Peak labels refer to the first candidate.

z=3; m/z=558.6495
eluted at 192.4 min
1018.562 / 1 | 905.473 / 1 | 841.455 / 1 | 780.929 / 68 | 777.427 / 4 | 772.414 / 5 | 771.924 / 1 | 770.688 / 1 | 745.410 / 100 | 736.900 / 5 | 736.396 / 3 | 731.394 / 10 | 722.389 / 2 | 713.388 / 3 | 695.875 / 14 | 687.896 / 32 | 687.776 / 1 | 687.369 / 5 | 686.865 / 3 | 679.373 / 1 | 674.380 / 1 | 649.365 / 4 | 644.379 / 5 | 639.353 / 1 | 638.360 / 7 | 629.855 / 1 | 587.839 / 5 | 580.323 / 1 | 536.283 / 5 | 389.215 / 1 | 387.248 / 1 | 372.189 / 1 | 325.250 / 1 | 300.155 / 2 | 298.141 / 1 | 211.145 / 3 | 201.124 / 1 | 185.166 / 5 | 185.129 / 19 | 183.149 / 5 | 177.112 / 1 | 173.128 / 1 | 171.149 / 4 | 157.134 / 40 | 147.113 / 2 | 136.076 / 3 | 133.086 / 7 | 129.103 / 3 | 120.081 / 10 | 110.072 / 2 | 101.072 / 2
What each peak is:
y12^2 745.410
y13^2 780.929
a2 157.134
y11^2 687.896
b2 185.129
Imm-F 120.081
b6-18 638.360
y4 536.283
y12-17^2 736.900
y10^2 644.379
y13-17^2 772.414
y9^2 587.839
y5 649.365
y6 777.427
b3 300.155
Imm-Q 101.072
y13-18^2 771.924
internal-SL-28 173.128
y8 1018.562
internal-SL 201.124
y3-17 372.189
y3 389.215
Match: LADSLRLQQLFRDV
Match probability: 99%
Mass error: +0.4 ppm | Backbone bonds with an ion: 10 of 13 | Taxon: Homo sapiens | Neutral mass: 1672.927 Da

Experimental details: The sample was obtained from Homo sapiens. Recorded for this sample: method: Q Exactive, LC-MS/MS. Ion dissociation was performed by HCD.